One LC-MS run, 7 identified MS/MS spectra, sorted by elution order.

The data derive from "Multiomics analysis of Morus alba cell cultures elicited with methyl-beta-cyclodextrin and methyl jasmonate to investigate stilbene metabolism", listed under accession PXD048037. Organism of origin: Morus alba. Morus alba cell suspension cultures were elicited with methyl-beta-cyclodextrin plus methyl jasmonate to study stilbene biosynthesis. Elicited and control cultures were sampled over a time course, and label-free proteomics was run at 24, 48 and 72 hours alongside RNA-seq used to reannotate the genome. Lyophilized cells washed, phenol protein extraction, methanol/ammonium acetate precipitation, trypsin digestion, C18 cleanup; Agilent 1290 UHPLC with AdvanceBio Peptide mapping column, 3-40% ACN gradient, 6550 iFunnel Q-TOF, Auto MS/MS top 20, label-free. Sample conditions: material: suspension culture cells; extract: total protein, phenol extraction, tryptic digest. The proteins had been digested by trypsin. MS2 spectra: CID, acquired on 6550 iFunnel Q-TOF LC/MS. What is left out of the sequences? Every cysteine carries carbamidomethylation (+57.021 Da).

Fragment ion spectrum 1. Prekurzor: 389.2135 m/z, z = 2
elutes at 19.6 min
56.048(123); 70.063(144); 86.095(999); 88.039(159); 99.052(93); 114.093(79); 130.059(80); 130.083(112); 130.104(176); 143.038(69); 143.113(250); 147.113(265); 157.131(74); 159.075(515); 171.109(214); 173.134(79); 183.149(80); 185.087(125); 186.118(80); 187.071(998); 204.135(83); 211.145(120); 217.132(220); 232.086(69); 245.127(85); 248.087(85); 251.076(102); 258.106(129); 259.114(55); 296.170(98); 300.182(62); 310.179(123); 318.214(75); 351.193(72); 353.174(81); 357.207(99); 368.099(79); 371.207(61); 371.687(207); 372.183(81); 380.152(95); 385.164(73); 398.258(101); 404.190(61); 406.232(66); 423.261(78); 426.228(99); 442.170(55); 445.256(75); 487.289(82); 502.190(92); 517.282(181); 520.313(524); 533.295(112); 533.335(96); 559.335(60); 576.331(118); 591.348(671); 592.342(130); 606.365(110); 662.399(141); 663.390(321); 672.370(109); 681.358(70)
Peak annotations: 70.063 (imm. P), 86.095 (imm. L/I), 88.039 (a1), 147.113 (y1), 159.075 (a2), 183.149 (int. PL-CO), 187.071 (b2), 211.145 (int. PL), 258.106 (b3), 310.179 (y2), 406.232 (y3-NH3), 423.261 (y3), 520.313 (y4), 591.348 (y5), 662.399 (y6)
Match: DAAPLYK
Posterior probability: 0.90
Explained intensity: 49% | Cleavages seen: 6 of 6

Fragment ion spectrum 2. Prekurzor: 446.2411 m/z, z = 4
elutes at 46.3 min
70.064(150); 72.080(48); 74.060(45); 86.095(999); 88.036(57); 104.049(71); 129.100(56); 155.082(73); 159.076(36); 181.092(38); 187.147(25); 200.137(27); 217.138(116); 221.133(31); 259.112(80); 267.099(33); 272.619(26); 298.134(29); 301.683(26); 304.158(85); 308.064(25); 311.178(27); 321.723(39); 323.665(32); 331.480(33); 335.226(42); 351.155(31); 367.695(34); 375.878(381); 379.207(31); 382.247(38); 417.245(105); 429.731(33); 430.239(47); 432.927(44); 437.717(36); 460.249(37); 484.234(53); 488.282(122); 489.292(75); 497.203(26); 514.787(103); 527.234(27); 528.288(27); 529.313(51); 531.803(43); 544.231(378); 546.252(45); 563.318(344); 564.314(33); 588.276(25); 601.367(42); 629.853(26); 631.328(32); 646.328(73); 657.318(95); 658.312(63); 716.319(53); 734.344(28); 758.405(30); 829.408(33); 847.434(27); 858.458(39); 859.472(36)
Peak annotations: 70.064 (imm. P), 74.060 (imm. T), 86.095 (imm. L/I), 155.082 (int. PG), 272.619 (b5++), 298.134 (b3-NH3), 367.695 (y13++++), 375.878 (y10+++), 379.207 (y6++), 429.731 (y7++), 484.234 (int. PGLTD), 514.787 (y9++), 529.313 (y4), 544.231 (b5), 563.318 (y10++), 657.318 (b6), 858.458 (y7)
Match: KGENDLPGLTDIEKPR
Posterior probability: 0.90
Explained intensity: 57% | Cleavages seen: 7 of 15

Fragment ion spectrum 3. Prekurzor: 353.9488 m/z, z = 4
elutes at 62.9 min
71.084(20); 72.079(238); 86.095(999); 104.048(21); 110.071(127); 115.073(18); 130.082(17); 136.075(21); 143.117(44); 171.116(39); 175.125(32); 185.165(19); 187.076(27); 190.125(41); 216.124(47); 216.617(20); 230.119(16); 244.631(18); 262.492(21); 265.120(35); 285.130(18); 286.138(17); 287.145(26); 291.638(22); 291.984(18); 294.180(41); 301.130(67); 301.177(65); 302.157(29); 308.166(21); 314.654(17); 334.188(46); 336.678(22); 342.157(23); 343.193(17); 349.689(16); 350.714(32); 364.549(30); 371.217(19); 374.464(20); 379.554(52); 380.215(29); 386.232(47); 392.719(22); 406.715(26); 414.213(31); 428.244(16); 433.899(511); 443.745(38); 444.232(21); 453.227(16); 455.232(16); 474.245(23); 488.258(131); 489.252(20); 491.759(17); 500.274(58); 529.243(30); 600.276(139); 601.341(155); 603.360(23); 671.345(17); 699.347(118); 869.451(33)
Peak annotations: 72.079 (imm. V), 86.095 (imm. L/I), 110.071 (imm. H), 136.075 (imm. Y), 216.124 (y3++), 244.631 (y4++), 286.138 (int. DAV), 294.180 (y2), 301.130 (int. YH), 301.177 (y5++), 342.157 (int. GHF), 349.689 (prec-NH3++++), 350.714 (y6++), 386.232 (y7++), 406.715 (b7++), 414.213 (b3), 433.899 (y11+++), 443.745 (y8++), 488.258 (y4), 529.243 (int. YHLD), 601.341 (y5), 869.451 (y8-NH3)
Match: LYHLDAVLGHFK
Posterior probability: 0.99
Explained intensity: 68% | Cleavages seen: 9 of 11

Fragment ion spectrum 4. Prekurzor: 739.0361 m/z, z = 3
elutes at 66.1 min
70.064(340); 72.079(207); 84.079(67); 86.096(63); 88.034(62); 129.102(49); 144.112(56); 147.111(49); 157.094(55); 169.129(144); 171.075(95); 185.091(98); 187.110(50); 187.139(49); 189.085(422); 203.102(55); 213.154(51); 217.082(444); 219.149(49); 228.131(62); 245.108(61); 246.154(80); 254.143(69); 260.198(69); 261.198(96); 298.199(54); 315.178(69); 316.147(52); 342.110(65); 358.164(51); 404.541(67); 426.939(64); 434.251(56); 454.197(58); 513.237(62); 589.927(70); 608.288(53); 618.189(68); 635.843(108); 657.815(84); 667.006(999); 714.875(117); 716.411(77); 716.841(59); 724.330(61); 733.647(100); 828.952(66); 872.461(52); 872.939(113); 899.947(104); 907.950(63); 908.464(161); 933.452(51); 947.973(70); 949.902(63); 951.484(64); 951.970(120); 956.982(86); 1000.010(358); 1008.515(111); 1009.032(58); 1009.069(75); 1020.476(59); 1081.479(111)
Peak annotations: 70.064 (imm. P), 72.079 (imm. V), 86.096 (imm. L/I), 129.102 (y1-H2O), 147.111 (y1), 189.085 (a2), 217.082 (b2), 260.198 (y2), 454.197 (b5-H2O), 667.006 (y18+++), 714.875 (y12++), 716.411 (y6), 872.461 (y15++), 907.950 (y16++), 951.484 (y17++), 1000.010 (y18++)
Match: SEPSASVELNSHNFDELVIK
Posterior probability: 0.90
Explained intensity: 49% | Cleavages seen: 8 of 19

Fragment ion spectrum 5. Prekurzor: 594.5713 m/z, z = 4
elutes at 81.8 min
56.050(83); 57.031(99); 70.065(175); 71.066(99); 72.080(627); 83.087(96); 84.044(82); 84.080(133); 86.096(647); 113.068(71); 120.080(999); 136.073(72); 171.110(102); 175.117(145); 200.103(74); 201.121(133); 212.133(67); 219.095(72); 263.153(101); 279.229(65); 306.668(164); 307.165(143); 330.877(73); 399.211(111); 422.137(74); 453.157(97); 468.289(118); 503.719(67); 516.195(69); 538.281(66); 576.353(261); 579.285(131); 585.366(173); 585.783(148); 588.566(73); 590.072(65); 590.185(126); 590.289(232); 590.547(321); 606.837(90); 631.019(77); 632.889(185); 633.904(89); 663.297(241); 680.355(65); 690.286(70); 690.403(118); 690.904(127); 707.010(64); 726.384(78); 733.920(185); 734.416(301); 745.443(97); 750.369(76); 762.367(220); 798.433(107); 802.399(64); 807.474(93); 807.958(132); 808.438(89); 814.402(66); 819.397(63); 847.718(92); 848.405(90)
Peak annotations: 70.065 (imm. P), 72.080 (imm. V), 84.044 (imm. E-H2O), 84.080 (imm. K-NH3), 86.096 (imm. L/I), 120.080 (imm. F), 175.117 (y1), 201.121 (int. SL), 576.353 (y10++), 585.366 (y5), 590.072 (prec-H2O++++), 632.889 (y11++), 663.297 (b5), 690.403 (y12++), 690.904 (y12++ iso1), 733.920 (y13++), 734.416 (y13++ iso1), 762.367 (b6)
Match: KEEEFVFSDIAERPIPSLLR
Posterior probability: 0.90
Explained intensity: 52% | Cleavages seen: 8 of 19

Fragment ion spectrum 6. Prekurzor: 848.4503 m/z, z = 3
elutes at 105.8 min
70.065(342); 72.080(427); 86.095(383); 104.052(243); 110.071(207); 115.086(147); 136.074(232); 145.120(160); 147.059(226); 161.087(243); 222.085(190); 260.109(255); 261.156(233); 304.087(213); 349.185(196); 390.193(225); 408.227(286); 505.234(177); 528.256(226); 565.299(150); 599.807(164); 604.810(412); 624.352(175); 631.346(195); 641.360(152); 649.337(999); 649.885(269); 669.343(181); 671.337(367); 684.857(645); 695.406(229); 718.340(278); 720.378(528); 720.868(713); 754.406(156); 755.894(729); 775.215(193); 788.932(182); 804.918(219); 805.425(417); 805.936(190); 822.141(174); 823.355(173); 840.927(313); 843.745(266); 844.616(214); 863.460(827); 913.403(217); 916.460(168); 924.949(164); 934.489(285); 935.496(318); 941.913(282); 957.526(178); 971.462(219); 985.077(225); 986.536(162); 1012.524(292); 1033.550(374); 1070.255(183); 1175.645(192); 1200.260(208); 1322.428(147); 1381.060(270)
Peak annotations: 70.065 (imm. P), 72.080 (imm. V), 86.095 (imm. L/I), 261.156 (y3), 408.227 (y4), 695.406 (b8), 863.460 (y8), 916.460 (y21-NH3++), 934.489 (y9), 935.496 (y9 iso1), 1033.550 (y10), 1175.645 (y12)
Match: GLPLGSGLGSSAASAAAAAVAVNEIFGGK
Posterior probability: 0.90
Explained intensity: 23% | Cleavages seen: 7 of 28

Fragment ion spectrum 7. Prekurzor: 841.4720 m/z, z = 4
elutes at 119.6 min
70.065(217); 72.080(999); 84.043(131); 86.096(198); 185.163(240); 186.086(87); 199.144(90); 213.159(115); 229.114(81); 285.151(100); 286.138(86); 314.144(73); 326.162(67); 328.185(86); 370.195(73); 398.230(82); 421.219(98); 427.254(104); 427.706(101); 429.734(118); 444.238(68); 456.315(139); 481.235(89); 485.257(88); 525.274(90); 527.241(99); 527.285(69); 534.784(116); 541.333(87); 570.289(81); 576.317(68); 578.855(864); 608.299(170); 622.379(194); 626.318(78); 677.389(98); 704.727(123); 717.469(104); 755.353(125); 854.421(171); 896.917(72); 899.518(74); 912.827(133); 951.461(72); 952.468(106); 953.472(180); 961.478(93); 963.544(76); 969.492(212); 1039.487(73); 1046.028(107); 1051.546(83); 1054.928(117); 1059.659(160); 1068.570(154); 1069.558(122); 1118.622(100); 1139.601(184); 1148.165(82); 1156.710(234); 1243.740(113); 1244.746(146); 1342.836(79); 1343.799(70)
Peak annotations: 70.065 (imm. P), 72.080 (imm. V), 84.043 (imm. E-H2O), 86.096 (imm. L/I), 185.163 (a2), 186.086 (int. GQ), 199.144 (int. VV), 213.159 (b2), 328.185 (int. VVE), 427.254 (int. VVEV), 456.315 (y4), 527.241 (int. PSQDV), 541.333 (b5), 578.855 (y10++), 622.379 (y11++), 952.468 (b9-NH3), 969.492 (b9), 1051.546 (b10-NH3), 1059.659 (y9), 1068.570 (b10), 1148.165 (y21++), 1156.710 (y10), 1243.740 (y11), 1244.746 (y11 iso1), 1342.836 (y12)
Match: IVNTLNEGQVPSQDVVEVVVSPPFVFLPLVK
Posterior probability: 0.90
Explained intensity: 56% | Cleavages seen: 9 of 30